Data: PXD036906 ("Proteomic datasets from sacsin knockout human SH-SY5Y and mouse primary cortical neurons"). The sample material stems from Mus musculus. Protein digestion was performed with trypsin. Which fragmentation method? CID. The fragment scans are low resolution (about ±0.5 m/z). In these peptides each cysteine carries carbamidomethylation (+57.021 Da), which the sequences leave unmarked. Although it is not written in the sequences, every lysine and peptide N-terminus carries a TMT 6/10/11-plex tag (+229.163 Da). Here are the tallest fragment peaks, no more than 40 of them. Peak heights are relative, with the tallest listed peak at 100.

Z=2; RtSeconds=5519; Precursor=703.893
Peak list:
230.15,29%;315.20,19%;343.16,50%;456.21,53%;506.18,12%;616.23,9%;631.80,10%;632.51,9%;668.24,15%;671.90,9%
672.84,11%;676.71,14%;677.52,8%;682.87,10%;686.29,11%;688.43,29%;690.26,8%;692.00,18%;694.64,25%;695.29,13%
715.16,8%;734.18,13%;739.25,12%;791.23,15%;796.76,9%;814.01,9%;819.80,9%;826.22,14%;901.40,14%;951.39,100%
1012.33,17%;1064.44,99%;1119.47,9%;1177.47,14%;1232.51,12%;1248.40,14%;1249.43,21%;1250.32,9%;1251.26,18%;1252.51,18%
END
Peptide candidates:
1. ILPWSWYGR (99%)
Modifications: only the fixed ones | Chemical formula: C67[13C]4H100N15[15N]O14 | Calculated mass: 1405.7709 Da | Matched intensity: 50% | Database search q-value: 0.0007 | Protein match: EGF-like repeat and discoidin I-like domain-containing protein 3 (Edil3, O35474) | Position in protein: 458-466 | Species: Mus musculus | Measured neutral mass: 1405.771 Da | Residues whose order the peaks leave open: P3-W4, S5-W6, Y7-G8
Peak annotations: a1 at 315.20; b1 at 343.16; b2 at 456.21; y5 at 668.24; prec-H2O²⁺ at 694.64; b4 at 739.25; y7 at 951.39; b6 at 1012.33; y8 at 1064.44; b8 at 1232.51